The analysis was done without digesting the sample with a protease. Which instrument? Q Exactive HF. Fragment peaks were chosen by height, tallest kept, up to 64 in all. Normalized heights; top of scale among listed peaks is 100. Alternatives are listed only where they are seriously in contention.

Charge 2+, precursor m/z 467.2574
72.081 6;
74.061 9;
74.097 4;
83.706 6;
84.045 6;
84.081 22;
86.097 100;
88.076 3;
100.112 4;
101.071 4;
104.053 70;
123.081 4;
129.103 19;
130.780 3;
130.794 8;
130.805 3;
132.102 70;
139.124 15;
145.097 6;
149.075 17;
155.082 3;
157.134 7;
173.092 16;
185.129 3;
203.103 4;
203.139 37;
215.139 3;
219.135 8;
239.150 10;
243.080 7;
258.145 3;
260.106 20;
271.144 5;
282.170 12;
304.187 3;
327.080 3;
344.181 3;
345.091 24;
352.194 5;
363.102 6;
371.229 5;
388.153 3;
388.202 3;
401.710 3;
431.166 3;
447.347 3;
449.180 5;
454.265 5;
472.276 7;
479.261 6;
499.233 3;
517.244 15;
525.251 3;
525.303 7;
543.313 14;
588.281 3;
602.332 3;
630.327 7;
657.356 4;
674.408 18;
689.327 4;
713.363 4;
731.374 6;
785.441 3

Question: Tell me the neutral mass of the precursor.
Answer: 932.500 Da; that is (m/z − 1.00728) times 2.

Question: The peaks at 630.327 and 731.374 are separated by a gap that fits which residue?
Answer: The gap is 101.047, which matches threonine (T), residue mass 101.048.

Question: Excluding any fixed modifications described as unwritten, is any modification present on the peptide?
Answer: No, nothing to report.

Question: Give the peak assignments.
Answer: 132.102 -> y1 +L, 203.139 -> y2 +A, 304.187 -> y3 +T, 674.408 -> y6 +KEI, 260.106 -> b2 +MQ, 388.202 -> b3 +K, 517.244 -> b4 +E, 630.327 -> b5 +I, 731.374 -> b6 +T, 401.710 -> b7 2+ +A, 185.129 -> y2-H2O, 785.441 -> y7-NH3, 243.080 -> b2-NH3, 499.233 -> b4-H2O, 713.363 -> b6-H2O, 602.332 -> a5, 145.097 -> int. TA-CO, 155.082 -> int. TA-H2O, 173.092 -> int. TA, 215.139 -> int. IT, 258.145 -> int. KE, 344.181 -> int. EIT, 371.229 -> int. KEI, 472.276 -> int. KEIT, 74.061 -> imm(T), 84.045 -> imm(E-H2O), 84.081 -> imm(K-NH3), 86.097 -> imm(L/I), 101.071 -> imm(Q), 104.053 -> imm(M)

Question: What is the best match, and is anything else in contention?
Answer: MQKEITAL (99%)

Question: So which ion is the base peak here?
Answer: The peak at m/z 86.097 comes from imm(L/I), that is, the immonium ion of leucine or isoleucine.

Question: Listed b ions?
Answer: b2, b3, b4, b5, b6 and b7.